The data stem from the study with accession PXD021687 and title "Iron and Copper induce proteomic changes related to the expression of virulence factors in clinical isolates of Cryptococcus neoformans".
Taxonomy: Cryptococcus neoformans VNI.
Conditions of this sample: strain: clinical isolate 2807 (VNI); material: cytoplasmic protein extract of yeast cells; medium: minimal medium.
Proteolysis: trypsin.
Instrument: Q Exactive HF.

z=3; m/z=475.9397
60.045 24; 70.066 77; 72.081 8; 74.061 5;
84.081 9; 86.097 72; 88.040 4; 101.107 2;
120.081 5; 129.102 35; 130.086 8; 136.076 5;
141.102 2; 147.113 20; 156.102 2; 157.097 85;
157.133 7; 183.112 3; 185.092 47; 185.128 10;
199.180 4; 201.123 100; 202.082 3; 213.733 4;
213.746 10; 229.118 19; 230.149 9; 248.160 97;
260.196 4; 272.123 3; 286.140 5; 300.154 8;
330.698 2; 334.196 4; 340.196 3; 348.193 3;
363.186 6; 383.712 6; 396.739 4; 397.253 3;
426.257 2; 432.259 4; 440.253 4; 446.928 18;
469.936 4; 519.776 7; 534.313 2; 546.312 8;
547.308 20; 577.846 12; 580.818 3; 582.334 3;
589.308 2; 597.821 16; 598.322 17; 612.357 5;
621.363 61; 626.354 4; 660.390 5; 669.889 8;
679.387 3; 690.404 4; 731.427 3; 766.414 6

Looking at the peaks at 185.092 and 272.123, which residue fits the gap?
Difference 87.031, in line with serine (S) (residue mass 87.032).

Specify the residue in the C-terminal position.
K, lysine.

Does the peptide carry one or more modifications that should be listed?
Modifications to report: none.

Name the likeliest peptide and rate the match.
SPSGRPIAIALDTK, 98%

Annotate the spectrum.
a1 at 60.045 | immonium P at 70.066 | y1++ at 74.061 | immonium K-NH3 at 84.081 | immonium L/I at 86.097 | immonium D at 88.040 | immonium K at 101.107 | y1-H2O at 129.102 | y1-NH3 at 130.086 | y1 at 147.113 | a2 at 157.097 | IA-CO internal at 157.133 | b2 at 185.092 | IA internal at 185.128 | LD-CO internal at 201.123 | LD internal at 229.118 | y2-H2O at 230.149 | y2 at 248.160 | b3 at 272.123 | ALD internal at 300.154 | y6++ at 330.698 | b7++ at 348.193 | y3 at 363.186 | b8++ at 383.712 | b9++ at 440.253 | y13+++ at 446.928 | prec-H2O+++ at 469.936 | y5 at 547.308 | y11++ at 577.846 | b12-H2O++ at 580.818 | y12-H2O++ at 612.357 | y12++ at 621.363 | y6 at 660.390 | y13++ at 669.889 | y7 at 731.427 | b8 at 766.414